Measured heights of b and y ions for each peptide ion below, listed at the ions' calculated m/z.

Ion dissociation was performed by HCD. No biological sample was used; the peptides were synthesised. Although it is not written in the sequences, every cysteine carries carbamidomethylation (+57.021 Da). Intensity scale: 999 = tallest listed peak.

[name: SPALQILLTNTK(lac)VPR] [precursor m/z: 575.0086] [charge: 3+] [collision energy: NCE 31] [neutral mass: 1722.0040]
m/z | I(rel) | assignment
--- | --- | ---
175.119 | 268 | y1
185.092 | 342 | b2
186.124 | 286 | y3 2+
256.129 | 280 | b3
272.172 | 999 | y2
286.182 | 45 | y4 2+
336.706 | 25 | y5 2+
369.213 | 168 | b4
444.251 | 63 | y7 2+
497.272 | 301 | b5
571.356 | 348 | y4
610.356 | 588 | b6
672.404 | 506 | y5
723.440 | 347 | b7
734.448 | 98 | y12 2+
786.447 | 330 | y6
818.493 | 10 | y14 2+
836.524 | 50 | b8
887.495 | 200 | y7
937.572 | 13 | b9
1000.579 | 12 | y8
1152.662 | 26 | b11
1226.747 | 11 | y10
END

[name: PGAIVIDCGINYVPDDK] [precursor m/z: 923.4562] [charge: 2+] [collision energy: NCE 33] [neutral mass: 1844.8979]
m/z | I(rel) | assignment
--- | --- | ---
147.113 | 63 | y1
155.081 | 142 | b2
226.119 | 587 | b3
262.140 | 296 | y2
339.203 | 470 | b4
377.167 | 75 | y3
438.271 | 314 | b5
474.219 | 999 | y4
551.355 | 81 | b6
573.288 | 108 | y5
666.382 | 77 | b7
736.351 | 39 | y6
826.413 | 14 | b8
850.394 | 71 | y7
883.434 | 43 | b9
963.478 | 12 | y8
996.518 | 44 | b10
1020.500 | 44 | y9
1110.561 | 62 | b11
1180.530 | 60 | y10
1273.625 | 59 | b12
1295.557 | 101 | y11
1372.693 | 21 | b13
1408.641 | 122 | y12
1507.710 | 80 | y13
1620.794 | 10 | y14
1748.852 | 6 | y16
END

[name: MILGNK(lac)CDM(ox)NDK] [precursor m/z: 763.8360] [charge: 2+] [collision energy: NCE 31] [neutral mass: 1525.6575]
m/z | I(rel) | assignment
--- | --- | ---
147.113 | 159 | y1
245.132 | 999 | b2
262.140 | 88 | y2
358.216 | 173 | b3
376.183 | 127 | y3
415.237 | 47 | b4
499.700 | 15 | y7 2+
523.218 | 115 | y4
529.280 | 66 | b5
585.232 | 52 | y9 2+
638.245 | 98 | y5
641.774 | 25 | y10 2+
729.396 | 25 | b6
998.392 | 4 | y7
1112.435 | 17 | y8
1169.456 | 107 | y9
1265.532 | 3 | b10
END

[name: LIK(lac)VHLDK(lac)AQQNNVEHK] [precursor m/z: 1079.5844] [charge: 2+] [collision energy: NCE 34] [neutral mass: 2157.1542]
m/z | I(rel) | assignment
--- | --- | ---
147.113 | 67 | y1
227.175 | 111 | b2
284.172 | 444 | y2
413.214 | 138 | y3
427.292 | 999 | b3
512.283 | 68 | y4
526.360 | 127 | b4
626.326 | 73 | y5
663.419 | 271 | b5
740.369 | 100 | y6
776.503 | 156 | b6
816.908 | 90 | y13 2+
868.427 | 58 | y7
891.530 | 147 | b7
966.500 | 42 | y15 2+
1067.523 | 153 | y9
1091.646 | 111 | b8
1162.683 | 162 | b9
1267.639 | 159 | y10
1290.742 | 66 | b10
1382.666 | 169 | y11
1495.750 | 185 | y12
1632.809 | 161 | y13
1731.877 | 59 | y14
END

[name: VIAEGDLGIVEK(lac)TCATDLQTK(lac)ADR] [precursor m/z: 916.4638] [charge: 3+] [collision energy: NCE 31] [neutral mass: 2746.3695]
m/z | I(rel) | assignment
--- | --- | ---
175.119 | 729 | y1
181.095 | 7 | y3 2+
213.160 | 983 | b2
281.153 | 49 | y4 2+
284.197 | 393 | b3
290.146 | 277 | y2
331.677 | 37 | y5 2+
361.183 | 883 | y3
413.239 | 181 | b4
452.248 | 60 | y7 2+
470.261 | 58 | b5
560.286 | 44 | y9 2+
561.299 | 547 | y4
585.288 | 447 | b6
662.347 | 716 | y5
698.372 | 102 | b7
699.380 | 107 | b13 2+
755.393 | 480 | b8
790.405 | 999 | y6
868.477 | 699 | b9
890.923 | 20 | y14 2+
903.489 | 628 | y7
922.951 | 126 | b17 2+
967.546 | 240 | b10
979.493 | 22 | b18 2+
1018.516 | 931 | y8
1094.046 | 69 | b20 2+
1096.589 | 196 | b11
1119.564 | 951 | y9
1168.076 | 33 | y20 2+
1190.601 | 813 | y10
1229.623 | 30 | b22 2+
1287.136 | 34 | b23 2+
1296.705 | 31 | b12
1350.632 | 10 | y11
1397.752 | 60 | b13
1628.820 | 23 | b15
END

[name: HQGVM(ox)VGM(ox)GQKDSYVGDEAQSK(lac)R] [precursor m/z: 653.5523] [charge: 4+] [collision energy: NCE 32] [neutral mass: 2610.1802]
m/z | I(rel) | assignment
--- | --- | ---
175.119 | 427 | y1
211.611 | 8 | b4 2+
221.126 | 15 | y5 3+
231.637 | 25 | y3 2+
266.125 | 262 | b2
285.129 | 189 | b5 2+
295.666 | 142 | y4 2+
323.146 | 42 | b3
331.185 | 197 | y5 2+
334.663 | 37 | b6 2+
363.174 | 93 | b7 2+
375.235 | 149 | y2
395.706 | 36 | y6 2+
422.215 | 247 | b4
436.691 | 6 | b8 2+
462.267 | 999 | y3
465.202 | 49 | b9 2+
476.220 | 31 | y12 3+
481.731 | 9 | y8 2+
569.250 | 231 | b5
590.326 | 913 | y4
593.279 | 119 | b11 2+
650.792 | 85 | b12 2+
661.363 | 711 | y5
668.318 | 184 | b6
694.308 | 301 | b13 2+
725.340 | 175 | b7
775.840 | 447 | b14 2+
777.873 | 7 | y13 2+
790.405 | 226 | y6
825.374 | 133 | b15 2+
825.381 | 133 | y22 3+
853.885 | 54 | b16 2+
870.413 | 15 | y15 2+
872.375 | 92 | b8
905.432 | 179 | y7
911.398 | 177 | b17 2+
929.397 | 40 | b9
943.931 | 43 | y16 2+
962.454 | 609 | y8
972.442 | 21 | y17 2+
975.920 | 70 | b18 2+
1011.438 | 36 | b19 2+
1057.455 | 150 | b10
1061.522 | 39 | y9
1075.468 | 45 | b20 2+
1185.550 | 49 | b11
1224.585 | 17 | y10
1311.618 | 18 | y11
1426.645 | 9 | y12
END

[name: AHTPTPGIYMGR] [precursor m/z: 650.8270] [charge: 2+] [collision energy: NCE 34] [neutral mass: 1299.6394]
m/z | I(rel) | assignment
--- | --- | ---
175.119 | 114 | y1
209.103 | 830 | b2
232.140 | 12 | y2
310.151 | 351 | b3
397.205 | 50 | y7 2+
526.244 | 33 | y4
546.779 | 15 | y10 2+
696.350 | 31 | y6
793.403 | 207 | y7
894.450 | 46 | y8
991.503 | 999 | y9
1092.551 | 279 | y10
END

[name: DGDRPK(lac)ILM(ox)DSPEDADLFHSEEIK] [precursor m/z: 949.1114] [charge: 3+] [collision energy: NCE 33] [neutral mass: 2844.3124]
m/z | I(rel) | assignment
--- | --- | ---
147.113 | 999 | y1
173.056 | 278 | b2
260.197 | 519 | y2
605.314 | 744 | y5
741.353 | 480 | b6
742.373 | 522 | y6
765.360 | 439 | y13 2+
854.437 | 827 | b7
889.441 | 785 | y7
967.521 | 812 | b8
1002.525 | 380 | y8
1117.552 | 384 | y9
1188.589 | 361 | y10
1229.583 | 809 | b10
1303.616 | 428 | y11
1316.615 | 752 | b11
1529.712 | 729 | y13
END

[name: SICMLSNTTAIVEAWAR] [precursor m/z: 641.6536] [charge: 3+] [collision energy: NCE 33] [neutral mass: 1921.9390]
m/z | I(rel) | assignment
--- | --- | ---
175.119 | 260 | y1
201.123 | 36 | b2
246.156 | 190 | y2
316.661 | 9 | y5 2+
432.235 | 379 | y3
492.194 | 48 | b4
503.272 | 735 | y4
632.315 | 999 | y5
806.354 | 30 | b7
1291.638 | 168 | b12
END

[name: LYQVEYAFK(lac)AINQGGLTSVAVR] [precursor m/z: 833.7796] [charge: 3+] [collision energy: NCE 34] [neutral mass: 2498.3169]
m/z | I(rel) | assignment
--- | --- | ---
175.119 | 307 | y1
274.187 | 58 | y2
277.155 | 145 | b2
345.224 | 167 | y3
405.213 | 292 | b3
444.293 | 84 | y4
504.282 | 61 | b4
531.325 | 237 | y5
551.304 | 11 | y11 2+
607.808 | 24 | b9 2+
632.373 | 378 | y6
633.324 | 68 | b5
745.457 | 115 | y7
796.388 | 67 | b6
802.478 | 312 | y8
849.430 | 15 | b14 2+
859.500 | 999 | y9
867.425 | 115 | b7
987.558 | 334 | y10
1014.493 | 125 | b8
1101.601 | 751 | y11
1113.576 | 50 | b20 2+
1214.685 | 216 | y12
1285.722 | 219 | y13
1485.838 | 33 | y14
1632.907 | 26 | y15
END